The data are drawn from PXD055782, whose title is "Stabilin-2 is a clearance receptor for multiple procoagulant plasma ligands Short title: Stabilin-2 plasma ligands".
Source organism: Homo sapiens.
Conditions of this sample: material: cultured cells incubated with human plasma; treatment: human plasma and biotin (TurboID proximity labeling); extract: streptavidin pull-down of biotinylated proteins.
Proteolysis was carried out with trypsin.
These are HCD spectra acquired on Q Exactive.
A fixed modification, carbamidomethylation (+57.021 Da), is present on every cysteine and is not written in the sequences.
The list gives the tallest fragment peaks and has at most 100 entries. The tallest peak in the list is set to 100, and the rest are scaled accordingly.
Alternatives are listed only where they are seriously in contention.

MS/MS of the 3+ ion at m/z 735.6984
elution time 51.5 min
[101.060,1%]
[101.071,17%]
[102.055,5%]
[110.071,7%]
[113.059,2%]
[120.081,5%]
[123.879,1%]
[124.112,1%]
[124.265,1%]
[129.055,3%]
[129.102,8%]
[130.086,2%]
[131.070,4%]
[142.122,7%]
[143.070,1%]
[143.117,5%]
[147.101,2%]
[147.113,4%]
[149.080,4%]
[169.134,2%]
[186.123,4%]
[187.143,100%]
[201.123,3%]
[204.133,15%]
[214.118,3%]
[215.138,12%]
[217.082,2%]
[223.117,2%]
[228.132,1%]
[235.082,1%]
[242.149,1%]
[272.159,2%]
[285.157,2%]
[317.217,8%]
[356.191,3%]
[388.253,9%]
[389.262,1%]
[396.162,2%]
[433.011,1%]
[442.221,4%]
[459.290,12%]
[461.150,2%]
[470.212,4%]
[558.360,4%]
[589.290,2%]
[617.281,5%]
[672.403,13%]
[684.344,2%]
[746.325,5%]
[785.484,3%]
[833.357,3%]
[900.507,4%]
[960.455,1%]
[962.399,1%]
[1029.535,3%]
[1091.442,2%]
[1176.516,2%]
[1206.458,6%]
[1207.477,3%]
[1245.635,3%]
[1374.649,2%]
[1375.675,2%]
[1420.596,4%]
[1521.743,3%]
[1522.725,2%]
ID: TIGFQHFESEEDINVAALGK (confident)
Theoretical neutral mass: 2204.0750 Da
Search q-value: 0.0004
Organism: Homo sapiens
Measured neutral mass: 2204.073 Da
Order not fixed by the main ion series: T1-I2, F4-H6, F7-E8, S9-E10
Marked peaks: y(1) 147.113, y(2) 204.133, y(3) 317.217, y(4) 388.253, y(5) 459.290, y(6) 558.360, y(7) 672.403, y(8) 785.484, y(9) 900.507, y(12) 1245.635, y(14) 1521.743, b(2) 215.138, b(3) 272.159, b(6) 684.344, b(8) 960.455, b(10) 1176.516, b(12) 1420.596, y(1)-H2O 129.102, y(1)-NH3 130.086, y(2)-H2O 186.123, a(2) 187.143, internal NV 214.118, internal ES 217.082, internal IN 228.132, internal VAA 242.149, internal NVA 285.157, internal NVAA 356.191, internal SEED 461.150, internal GFQH 470.212, imm. Q 101.071, imm. E 102.055, imm. H 110.071, imm. F 120.081